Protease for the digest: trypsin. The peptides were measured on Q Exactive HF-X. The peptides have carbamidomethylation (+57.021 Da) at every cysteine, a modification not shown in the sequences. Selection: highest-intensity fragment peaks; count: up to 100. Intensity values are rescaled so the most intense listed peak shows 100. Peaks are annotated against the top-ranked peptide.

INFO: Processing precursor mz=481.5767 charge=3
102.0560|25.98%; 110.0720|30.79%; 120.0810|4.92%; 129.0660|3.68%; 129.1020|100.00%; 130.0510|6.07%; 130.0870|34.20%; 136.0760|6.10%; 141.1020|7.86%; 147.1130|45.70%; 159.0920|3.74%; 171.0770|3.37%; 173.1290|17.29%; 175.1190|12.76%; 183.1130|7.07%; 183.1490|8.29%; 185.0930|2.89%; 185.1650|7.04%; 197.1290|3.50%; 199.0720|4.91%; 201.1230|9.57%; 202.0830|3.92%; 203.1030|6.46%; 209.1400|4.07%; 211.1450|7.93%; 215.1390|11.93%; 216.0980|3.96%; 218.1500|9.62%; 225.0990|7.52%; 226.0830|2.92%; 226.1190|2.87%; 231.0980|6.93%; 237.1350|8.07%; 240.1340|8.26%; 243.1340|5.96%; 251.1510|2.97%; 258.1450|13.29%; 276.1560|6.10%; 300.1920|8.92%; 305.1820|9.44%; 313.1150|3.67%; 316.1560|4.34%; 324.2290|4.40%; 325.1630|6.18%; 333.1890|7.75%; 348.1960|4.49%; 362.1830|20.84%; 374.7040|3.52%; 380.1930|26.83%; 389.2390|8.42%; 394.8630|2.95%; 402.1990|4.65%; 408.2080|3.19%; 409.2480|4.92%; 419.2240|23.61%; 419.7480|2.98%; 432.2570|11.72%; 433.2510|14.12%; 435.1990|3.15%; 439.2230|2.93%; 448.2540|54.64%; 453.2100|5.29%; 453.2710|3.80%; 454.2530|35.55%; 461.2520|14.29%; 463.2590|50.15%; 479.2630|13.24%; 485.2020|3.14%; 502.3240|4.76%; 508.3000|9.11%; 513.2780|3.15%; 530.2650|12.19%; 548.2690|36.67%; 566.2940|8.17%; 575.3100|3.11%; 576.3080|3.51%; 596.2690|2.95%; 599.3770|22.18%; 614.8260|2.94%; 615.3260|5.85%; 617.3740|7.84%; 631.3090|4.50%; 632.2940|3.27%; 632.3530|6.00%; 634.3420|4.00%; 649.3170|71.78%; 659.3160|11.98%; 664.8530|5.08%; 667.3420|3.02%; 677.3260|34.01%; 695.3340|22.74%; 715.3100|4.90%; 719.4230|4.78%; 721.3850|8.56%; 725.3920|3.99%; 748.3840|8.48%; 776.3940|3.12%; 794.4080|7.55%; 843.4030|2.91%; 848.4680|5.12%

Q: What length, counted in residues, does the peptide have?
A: Residue count: 13.

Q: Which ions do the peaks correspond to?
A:
mz,ion
147.11,y1 +K
218.15,y2 +A
305.18,y3 +S
419.22,y4 +N
548.27,y5 +E
649.32,y6 +T
325.16,y6^2
748.38,y7 +V
439.22,y8^2 +E
243.13,b2 +EI
380.19,b3 +H
479.26,b4 +V
240.13,b4^2
566.29,b5 +S
695.33,b6 +E
794.41,b7 +V
129.10,y1-H2O
130.09,y1-NH3
201.12,y2-NH3
402.20,y4-NH3
631.31,y6-H2O
632.29,y6-NH3
316.16,y6-H2O^2
362.18,b3-H2O
461.25,b4-H2O
677.33,b6-H2O
776.39,b7-H2O
102.06,a1
215.14,a2
667.34,a6
202.08,internal NS
203.10,internal TE-CO
209.14,internal HV-CO
231.10,internal TE
237.14,internal HV
251.15,internal IH
453.21,internal HVSE
110.07,imm H

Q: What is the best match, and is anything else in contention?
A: EIHVSEVTENSAK [confident, 99%]

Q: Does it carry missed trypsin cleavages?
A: Zero.

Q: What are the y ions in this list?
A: y1, y2, y3, y4, y5, y6, y7 and y8.